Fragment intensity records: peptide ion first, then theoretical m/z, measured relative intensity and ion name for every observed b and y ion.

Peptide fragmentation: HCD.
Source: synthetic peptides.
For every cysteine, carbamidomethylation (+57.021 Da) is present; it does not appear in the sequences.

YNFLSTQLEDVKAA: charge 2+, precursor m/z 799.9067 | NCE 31
161.0921 Th, 30 y2
278.1135 Th, 1000 b2
289.1870 Th, 300 y3
388.2554 Th, 110 y4
425.1819 Th, 520 b3
503.2824 Th, 100 y5
538.2660 Th, 40 b4
625.2980 Th, 20 b5
632.3250 Th, 80 y6
745.4091 Th, 90 y7
854.4043 Th, 20 b7
873.4677 Th, 50 y8
967.4883 Th, 10 b8
974.5153 Th, 110 y9
1061.5474 Th, 350 y10
1174.6313 Th, 160 y11
1321.6998 Th, 120 y12
1435.7427 Th, 10 y13

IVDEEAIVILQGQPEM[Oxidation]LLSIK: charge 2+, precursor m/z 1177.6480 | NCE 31
147.1128 Th, 100 y1
213.1598 Th, 80 b2
260.1969 Th, 60 y2
328.1867 Th, 70 b3
347.2289 Th, 280 y3
457.2293 Th, 80 b4
460.3130 Th, 120 y4
573.3970 Th, 80 y5
586.2719 Th, 140 b5
630.3369 Th, 20 y11++
657.3090 Th, 1000 b6
720.4324 Th, 80 y6
770.3931 Th, 770 b7
869.4615 Th, 610 b8
946.5278 Th, 660 y8
982.5455 Th, 250 b9
1074.5863 Th, 90 y9
1095.6296 Th, 80 b10
1131.6078 Th, 660 y10
1223.6882 Th, 20 b11
1259.6664 Th, 260 y11
1280.7096 Th, 30 b12
1372.7505 Th, 470 y12
1485.8345 Th, 420 y13
1584.9030 Th, 290 y14
1697.9871 Th, 50 y15
1769.0242 Th, 60 y16

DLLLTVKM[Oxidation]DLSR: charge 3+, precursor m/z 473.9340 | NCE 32
175.1190 Th, 120 y1
229.1183 Th, 1000 b2
262.1510 Th, 100 y2
342.2024 Th, 240 b3
375.2350 Th, 300 y3
383.1998 Th, 510 y6++
432.7340 Th, 280 y7++
483.2579 Th, 820 y8++
490.2620 Th, 260 y4
539.7999 Th, 830 y9++
596.3419 Th, 680 y10++
637.2974 Th, 480 y5
765.3923 Th, 560 y6
864.4608 Th, 200 y7
965.5084 Th, 270 y8

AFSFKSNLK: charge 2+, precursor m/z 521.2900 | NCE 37
147.1128 Th, 560 y1
219.1128 Th, 800 b2
260.1969 Th, 190 y2
295.1870 Th, 40 y5++
306.1448 Th, 310 b3
368.7213 Th, 140 y6++
374.2398 Th, 220 y3
412.2372 Th, 470 y7++
461.2718 Th, 930 y4
485.7715 Th, 280 y8++
581.3082 Th, 30 b5
589.3668 Th, 750 y5
668.3402 Th, 40 b6
736.4352 Th, 440 y6
782.3832 Th, 110 b7
823.4672 Th, 1000 y7
895.4672 Th, 30 b8
970.5356 Th, 60 y8

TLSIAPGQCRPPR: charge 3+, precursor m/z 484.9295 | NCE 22
215.1390 Th, 120 b2
302.1711 Th, 20 b3
484.2482 Th, 170 y8++
519.7667 Th, 160 y9++
576.3088 Th, 100 y10++
619.8248 Th, 1000 y11++